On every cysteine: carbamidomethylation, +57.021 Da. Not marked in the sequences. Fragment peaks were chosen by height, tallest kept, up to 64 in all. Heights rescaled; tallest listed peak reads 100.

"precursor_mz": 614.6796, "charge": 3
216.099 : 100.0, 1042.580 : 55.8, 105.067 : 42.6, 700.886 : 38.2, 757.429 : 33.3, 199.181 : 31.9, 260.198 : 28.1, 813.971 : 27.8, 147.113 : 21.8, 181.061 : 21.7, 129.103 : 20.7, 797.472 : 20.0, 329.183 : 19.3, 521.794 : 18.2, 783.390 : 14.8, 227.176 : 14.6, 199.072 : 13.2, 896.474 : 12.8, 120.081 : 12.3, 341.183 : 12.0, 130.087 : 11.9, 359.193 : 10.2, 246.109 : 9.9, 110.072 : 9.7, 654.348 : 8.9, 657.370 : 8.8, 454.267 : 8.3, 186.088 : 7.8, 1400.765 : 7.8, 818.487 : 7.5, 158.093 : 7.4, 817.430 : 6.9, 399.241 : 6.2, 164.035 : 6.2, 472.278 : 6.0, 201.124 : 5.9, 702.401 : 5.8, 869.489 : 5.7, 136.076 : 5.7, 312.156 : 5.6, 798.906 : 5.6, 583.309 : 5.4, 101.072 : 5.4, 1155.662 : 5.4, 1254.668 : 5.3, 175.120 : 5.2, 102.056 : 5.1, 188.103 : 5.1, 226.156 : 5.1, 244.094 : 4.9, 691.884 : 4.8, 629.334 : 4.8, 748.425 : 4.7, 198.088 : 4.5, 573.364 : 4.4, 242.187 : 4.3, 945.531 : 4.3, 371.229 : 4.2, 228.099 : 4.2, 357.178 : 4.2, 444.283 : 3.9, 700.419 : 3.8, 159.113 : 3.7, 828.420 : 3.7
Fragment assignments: 147.113 (y1) | 260.198 (y2) | 573.364 (y5) | 702.401 (y6) | 817.430 (y7) | 945.531 (y8) | 1042.580 (y9) | 521.794 (y9^2+) | 1155.662 (y10) | 657.370 (y12^2+) | 1400.765 (y13) | 700.886 (y13^2+) | 757.429 (y14^2+) | 813.971 (y15^2+) | 216.099 (b2) | 329.183 (b3) | 691.884 (b13^2+) | 129.103 (y1-H2O) | 130.087 (y1-NH3) | 242.187 (y2-H2O) | 371.229 (y3-H2O) | 748.425 (y14-H2O^2+) | 869.489 (y16-NH3^2+) | 198.088 (b2-H2O) | 199.072 (b2-NH3) | 312.156 (b3-NH3) | 188.103 (a2) | 199.181 (internal-IL-CO) | 201.124 (internal-LS) | 226.156 (internal-PK) | 227.176 (internal-IL) | 228.099 (internal-SGT-H2O) | 246.109 (internal-SGT) | 341.183 (internal-PKD) | 359.193 (internal-LSGT) | 454.267 (internal-LPKD) | 583.309 (internal-PKDEL) | 654.348 (internal-PKDELA) | 101.072 (immonium Q) | 102.056 (immonium E)
Candidate: SQILSGTLPKDELAELK
Probability: 0.99
Competing matches: none close
PTMs: none; Monoisotopic mass: 1841.0146 Da; Share of listed intensity explained: 73%; Bond coverage: 13 of 16

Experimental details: This one is from Homo sapiens. Sample details: material: kidney tissue; method: LC-MS/MS, Q Exactive HF. The protease used was trypsin. The data were collected using HCD fragmentation.